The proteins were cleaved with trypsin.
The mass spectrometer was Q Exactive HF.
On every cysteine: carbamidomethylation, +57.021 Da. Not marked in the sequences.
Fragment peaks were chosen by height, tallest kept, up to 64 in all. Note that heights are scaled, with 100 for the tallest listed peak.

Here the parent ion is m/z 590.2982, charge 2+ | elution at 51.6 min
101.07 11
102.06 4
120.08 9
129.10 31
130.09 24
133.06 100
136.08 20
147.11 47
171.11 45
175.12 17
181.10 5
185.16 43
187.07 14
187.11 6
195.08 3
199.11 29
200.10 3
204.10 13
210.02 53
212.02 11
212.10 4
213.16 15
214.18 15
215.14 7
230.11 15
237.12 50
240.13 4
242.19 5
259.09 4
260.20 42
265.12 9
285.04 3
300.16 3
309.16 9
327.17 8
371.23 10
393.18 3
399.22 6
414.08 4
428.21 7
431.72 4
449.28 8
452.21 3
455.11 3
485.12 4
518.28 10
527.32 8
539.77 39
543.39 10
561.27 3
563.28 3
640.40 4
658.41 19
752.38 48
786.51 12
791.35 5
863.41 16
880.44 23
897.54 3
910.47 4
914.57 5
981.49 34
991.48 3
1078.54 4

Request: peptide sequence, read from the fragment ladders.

At charge 2+, a precursor m/z of 590.2982 gives a neutral mass of 1178.582 Da.

y-ion ladder, read starting at the C-terminus, from H2O plus a proton (19.018):
y1 147.11: +128.09 = K
y2 260.20: +113.09 = L/I
y4 518.28: +258.08 = maybe E + E
y6 752.38: +234.10 = a gap (could be A + Y, or F + S, or H + P, in either order)
y7 880.44: +128.06 = Q
y8 981.49: +101.05 = T
y9 1078.54: +97.05 = P
Step from the final y ion to the whole peptide (MH+): 101.05 = T

b series, reading in from the N-terminus, initial value a proton (1.007):
b2 199.11: +198.10 = a gap (could be P + T, in either order)
b3 300.16: +101.05 = T
b4 428.21: +128.05 = Q
b ion 791.35: +363.14 = residues left unassigned
Mass difference, last b ion to MH+ minus H2O: 370.23 = residues left unassigned

Across the two ladders, b 791.35 to the complement of y 518.28: 129.03 = E
Across the two ladders, b 791.35 to the complement of y 260.20: 129.05 = E

Combined: TPTQ(234.10 Da)EELK. These steps give only the mass of each gap. Mass does not tell L from I, so L stands for either.

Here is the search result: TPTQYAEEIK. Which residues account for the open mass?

234.10: YA, 234.100 by calculation
Calculated mass 1178.582 Da; observed 1178.582 Da.

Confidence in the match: secure
Interpreted peaks: y1+ at 147.11; y2+ at 260.20; y4+ at 518.28; y6+ at 752.38; y7+ at 880.44; y8+ at 981.49; y9+ at 1078.54; y9++ at 539.77; b2+ at 199.11; b3+ at 300.16; b4+ at 428.21; b7+ at 791.35; y1-H2O+ at 129.10; y1-NH3+ at 130.09; y2-H2O+ at 242.19; y3-H2O+ at 371.23; y7-NH3+ at 863.41; y7-H2O++ at 431.72; b2-H2O+ at 181.10; a2+ at 171.11; int(TQ-H2O) at 212.10; int(TQ) at 230.11; int(EE) at 259.09; int(PTQ-H2O) at 309.16; int(PTQ) at 327.17; int(TQY) at 393.18; int(PTQYA) at 561.27; Q immonium at 101.07; E immonium at 102.06; Y immonium at 136.08